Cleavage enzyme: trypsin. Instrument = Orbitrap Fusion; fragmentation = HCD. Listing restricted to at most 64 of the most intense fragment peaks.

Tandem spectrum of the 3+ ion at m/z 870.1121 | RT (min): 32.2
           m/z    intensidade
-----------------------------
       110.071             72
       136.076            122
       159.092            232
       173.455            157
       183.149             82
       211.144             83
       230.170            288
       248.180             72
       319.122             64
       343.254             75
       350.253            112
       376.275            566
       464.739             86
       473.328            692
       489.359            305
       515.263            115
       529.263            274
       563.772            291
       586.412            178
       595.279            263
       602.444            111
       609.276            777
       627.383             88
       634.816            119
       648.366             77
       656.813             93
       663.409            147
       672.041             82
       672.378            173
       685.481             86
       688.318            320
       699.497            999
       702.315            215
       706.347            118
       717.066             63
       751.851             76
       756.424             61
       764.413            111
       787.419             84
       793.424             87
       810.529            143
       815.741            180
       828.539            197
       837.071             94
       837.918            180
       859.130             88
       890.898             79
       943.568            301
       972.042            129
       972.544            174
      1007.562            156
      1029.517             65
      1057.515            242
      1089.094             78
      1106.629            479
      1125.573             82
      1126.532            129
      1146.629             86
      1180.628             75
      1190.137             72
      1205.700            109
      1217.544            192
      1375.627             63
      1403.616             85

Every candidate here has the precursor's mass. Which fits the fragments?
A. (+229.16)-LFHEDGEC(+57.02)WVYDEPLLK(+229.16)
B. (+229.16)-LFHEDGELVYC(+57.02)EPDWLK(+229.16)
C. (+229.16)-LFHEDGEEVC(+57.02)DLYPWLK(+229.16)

A, namely (+229.16)-LFHEDGEC(+57.02)WVYDEPLLK(+229.16).

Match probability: 0.99
Ions assigned: H immonium = 110.071, Y immonium = 136.076, W immonium = 159.092, internal PL-CO = 183.149, internal PL = 211.144, tag ion = 230.170, b1 = 343.254, y4²⁺ = 350.253, y1 = 376.275, b6²⁺ = 464.739, y2 = 489.359, b7²⁺ = 529.263, y3 = 602.444, b8²⁺ = 609.276, b3 = 627.383, y4 = 699.497, b9²⁺ = 702.315, b10²⁺ = 751.851, b4 = 756.424, y5-H2O = 810.529, y5 = 828.539, b12²⁺ = 890.898, y6 = 943.568, a7 = 1029.517, b7 = 1057.515, y7 = 1106.629, y8 = 1205.700, b8 = 1217.544, a9 = 1375.627, b9 = 1403.616